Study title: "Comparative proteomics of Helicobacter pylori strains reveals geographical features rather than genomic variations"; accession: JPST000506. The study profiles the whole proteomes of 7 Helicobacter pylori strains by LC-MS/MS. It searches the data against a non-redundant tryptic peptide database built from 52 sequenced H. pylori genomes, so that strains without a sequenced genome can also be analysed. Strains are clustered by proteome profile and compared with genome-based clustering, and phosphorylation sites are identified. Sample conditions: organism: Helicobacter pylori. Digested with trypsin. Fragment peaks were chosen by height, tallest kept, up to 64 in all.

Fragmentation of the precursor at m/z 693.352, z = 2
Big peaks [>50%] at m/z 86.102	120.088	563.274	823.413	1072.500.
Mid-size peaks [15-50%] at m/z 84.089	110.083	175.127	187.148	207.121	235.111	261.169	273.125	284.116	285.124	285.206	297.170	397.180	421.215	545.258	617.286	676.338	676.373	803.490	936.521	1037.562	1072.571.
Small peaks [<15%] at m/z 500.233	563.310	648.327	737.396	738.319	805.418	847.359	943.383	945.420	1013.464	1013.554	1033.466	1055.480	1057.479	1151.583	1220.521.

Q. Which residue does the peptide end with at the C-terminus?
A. That is arginine (R).

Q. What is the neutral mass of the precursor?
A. From (m/z − 1.00728) × 2 we get 1384.689 Da.

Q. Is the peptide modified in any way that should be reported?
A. No, none to report.

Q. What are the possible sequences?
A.
1. FSNTLFLSSVDR	confident

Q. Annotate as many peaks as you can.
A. [(235.111, "b2"), (273.125, "y2-NH3"), (545.258, "b5-H2O"), (563.274, "b5"), (676.373, "y6"), (805.418, "b7-H2O"), (823.413, "b7"), (936.521, "y8"), (1037.562, "y9"), (1151.583, "y10")]

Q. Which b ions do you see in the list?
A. b2, b5 and b7.

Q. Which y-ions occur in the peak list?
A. y6, y8, y9 and y10.

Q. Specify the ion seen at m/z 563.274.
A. The ion at m/z 563.274 is b5, corresponding to the first 5 residues (FSNTL), charge 1+.